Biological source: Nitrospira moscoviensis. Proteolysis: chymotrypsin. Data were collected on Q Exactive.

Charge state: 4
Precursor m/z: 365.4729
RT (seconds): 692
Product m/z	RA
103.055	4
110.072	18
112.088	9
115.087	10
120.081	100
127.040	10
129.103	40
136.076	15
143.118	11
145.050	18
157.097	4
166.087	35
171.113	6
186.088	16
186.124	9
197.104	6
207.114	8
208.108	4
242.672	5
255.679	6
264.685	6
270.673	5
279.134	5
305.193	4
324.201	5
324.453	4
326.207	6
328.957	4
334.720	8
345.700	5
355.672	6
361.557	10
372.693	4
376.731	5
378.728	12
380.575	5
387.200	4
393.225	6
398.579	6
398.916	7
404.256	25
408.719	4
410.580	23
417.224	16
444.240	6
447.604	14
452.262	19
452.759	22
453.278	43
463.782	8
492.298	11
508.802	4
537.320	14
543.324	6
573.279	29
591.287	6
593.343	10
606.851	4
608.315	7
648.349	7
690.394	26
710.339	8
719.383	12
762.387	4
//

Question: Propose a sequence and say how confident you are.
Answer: TKRGIGRPTVRAF
Match probability: 99%
Runners-up: none found

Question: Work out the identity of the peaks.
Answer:
| m/z | ion |
|---|---|
| 166.087 | y1 |
| 393.225 | y3 |
| 492.298 | y4 |
| 593.343 | y5 |
| 690.394 | y6 |
| 345.700 | y6^2 |
| 452.262 | y8^2 |
| 508.802 | y9^2 |
| 537.320 | y10^2 |
| 410.580 | y11^3 |
| 453.278 | y12^3 |
| 186.124 | b5^3 |
| 606.851 | y11-NH3^2 |
| 376.731 | b7-NH3^2 |
| 143.118 | internal GI-CO |
| 171.113 | internal GI |
| 112.088 | imm R-NH3 |
| 120.081 | imm F |

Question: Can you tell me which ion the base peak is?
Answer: The identity of the m/z 120.081 peak is imm F: the immonium ion of phenylalanine.

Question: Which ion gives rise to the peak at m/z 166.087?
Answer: m/z 166.087 is due to y1, that is, the last residue (F), charge 1+.

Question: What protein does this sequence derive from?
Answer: Putative Vitamin B12 transporter BtuB (NITMOv2_1830, A0A0K2GBC1), residues 166 to 178.

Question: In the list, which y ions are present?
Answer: y1, y3, y4, y5, y6, y8, y9, y10, y11 and y12.